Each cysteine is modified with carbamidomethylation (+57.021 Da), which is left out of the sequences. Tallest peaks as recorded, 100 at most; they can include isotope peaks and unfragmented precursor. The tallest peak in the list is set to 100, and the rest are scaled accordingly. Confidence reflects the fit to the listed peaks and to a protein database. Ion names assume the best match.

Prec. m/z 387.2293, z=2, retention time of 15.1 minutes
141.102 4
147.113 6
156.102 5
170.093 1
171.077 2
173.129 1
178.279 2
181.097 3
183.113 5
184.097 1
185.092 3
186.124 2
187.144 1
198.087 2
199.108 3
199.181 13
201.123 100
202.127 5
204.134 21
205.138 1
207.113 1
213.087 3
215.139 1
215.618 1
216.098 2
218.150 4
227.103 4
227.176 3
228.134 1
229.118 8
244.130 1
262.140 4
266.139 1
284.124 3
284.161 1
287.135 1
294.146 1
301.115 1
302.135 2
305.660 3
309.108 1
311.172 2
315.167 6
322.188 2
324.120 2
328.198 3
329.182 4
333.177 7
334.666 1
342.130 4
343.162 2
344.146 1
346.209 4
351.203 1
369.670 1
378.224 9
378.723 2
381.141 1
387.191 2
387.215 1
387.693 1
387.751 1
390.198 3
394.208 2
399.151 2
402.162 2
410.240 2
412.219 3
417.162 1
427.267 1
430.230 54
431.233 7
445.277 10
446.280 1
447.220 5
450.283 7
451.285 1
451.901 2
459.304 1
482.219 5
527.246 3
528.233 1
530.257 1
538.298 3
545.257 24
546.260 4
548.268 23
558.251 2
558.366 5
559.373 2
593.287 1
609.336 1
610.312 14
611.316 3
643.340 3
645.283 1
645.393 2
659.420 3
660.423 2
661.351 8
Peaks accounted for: 147.113 is y1, 198.087 is b2-18, 201.123 is y2-17, 202.127 is y2-17+i, 216.098 is b2, 218.150 is y2, 311.172 is b3-18, 328.198 is y3-18, 329.182 is b3, 346.209 is y3, 378.224 is parent-18(2+), 378.723 is parent-18(2+)+i, 410.240 is b4-18, 427.267 is y4-18, 445.277 is y4, 446.280 is y4+i, 538.298 is b5-18, 558.366 is y5, 559.373 is y5+i, 609.336 is b6-18, 645.393 is y6
Match: QSIVQAK
Confidence: 0.90
Mods: none; Calculated monoisotopic mass: 772.4443 Da; Error: -0.3 ppm; Backbone bonds with an ion: 6 of 6; Observed mass: 772.444 Da; Order not fixed by the main ion series: none
Probable second peptide in the scan: DIDPEGK (2+, m/z 387.19): 204.134 is y2, 229.118 is b2, 333.177 is y3, 344.146 is b3, 430.230 is y4, 545.257 is y5

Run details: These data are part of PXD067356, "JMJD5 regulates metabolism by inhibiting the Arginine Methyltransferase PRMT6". The study covers Homo sapiens and Mus musculus. Conditions of this sample: genotype: JMJD5 catalytically dead mutant. Proteins were proteolysed with trypsin. Fragment spectra were generated by HCD and measured on Orbitrap Fusion Lumos.